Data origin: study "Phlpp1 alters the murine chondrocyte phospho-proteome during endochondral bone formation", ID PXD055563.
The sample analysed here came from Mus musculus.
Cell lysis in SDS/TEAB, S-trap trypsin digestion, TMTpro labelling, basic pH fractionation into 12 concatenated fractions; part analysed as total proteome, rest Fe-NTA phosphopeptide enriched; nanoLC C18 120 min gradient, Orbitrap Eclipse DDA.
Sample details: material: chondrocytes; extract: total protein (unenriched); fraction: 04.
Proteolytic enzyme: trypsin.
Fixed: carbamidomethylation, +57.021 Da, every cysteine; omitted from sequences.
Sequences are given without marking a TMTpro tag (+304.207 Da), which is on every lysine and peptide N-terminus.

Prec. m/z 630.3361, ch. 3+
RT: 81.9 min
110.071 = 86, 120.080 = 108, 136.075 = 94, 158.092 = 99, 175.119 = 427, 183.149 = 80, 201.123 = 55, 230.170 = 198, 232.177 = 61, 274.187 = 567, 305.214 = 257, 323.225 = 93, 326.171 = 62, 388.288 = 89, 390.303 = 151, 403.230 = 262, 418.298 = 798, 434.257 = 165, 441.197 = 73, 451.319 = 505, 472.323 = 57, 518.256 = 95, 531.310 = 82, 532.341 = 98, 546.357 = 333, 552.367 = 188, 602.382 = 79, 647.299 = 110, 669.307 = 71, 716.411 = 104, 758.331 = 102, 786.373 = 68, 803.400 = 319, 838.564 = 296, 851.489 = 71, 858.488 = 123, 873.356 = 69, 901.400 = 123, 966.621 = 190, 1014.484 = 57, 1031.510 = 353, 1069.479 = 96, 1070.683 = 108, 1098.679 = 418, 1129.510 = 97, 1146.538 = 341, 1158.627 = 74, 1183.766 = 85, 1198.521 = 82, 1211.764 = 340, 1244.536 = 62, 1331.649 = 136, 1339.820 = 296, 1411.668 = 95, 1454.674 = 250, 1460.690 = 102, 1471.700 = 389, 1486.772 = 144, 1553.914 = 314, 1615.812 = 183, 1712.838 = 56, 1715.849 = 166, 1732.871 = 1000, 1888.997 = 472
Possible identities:
* LPLDDLDREDEVR [confident, 99%]
Error: +0.1 ppm; Explained intensity: 48%; Cleavages seen: 9 of 12; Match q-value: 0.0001; Protein: Nuclear pore complex protein Nup107 (Nup107, Q8BH74); Measured neutral mass: 1887.986 Da; Order not fixed by the main ion series: P2-D4, L6-D7
Identified fragments:
  158.092 y_1-17
  175.119 y_1
  274.187 y_2
  305.214 cleaved tag
  326.171 int. PLD
  390.303 a_1
  403.230 y_3
  418.298 b_1
  441.197 int. PLDD
  518.256 y_4
  647.299 y_5
  669.307 int. PLDDLD
  786.373 y_6-17
  803.400 y_6
  858.488 b_5
  901.400 y_7-17
  1014.484 y_8-17
  1031.510 y_8
  1129.510 y_9-17
  1146.538 y_9
  1244.536 y_10-17
  1454.674 y_12-17
  1471.700 y_12
  1486.772 b_10
  1615.812 b_11
  1888.997 precursor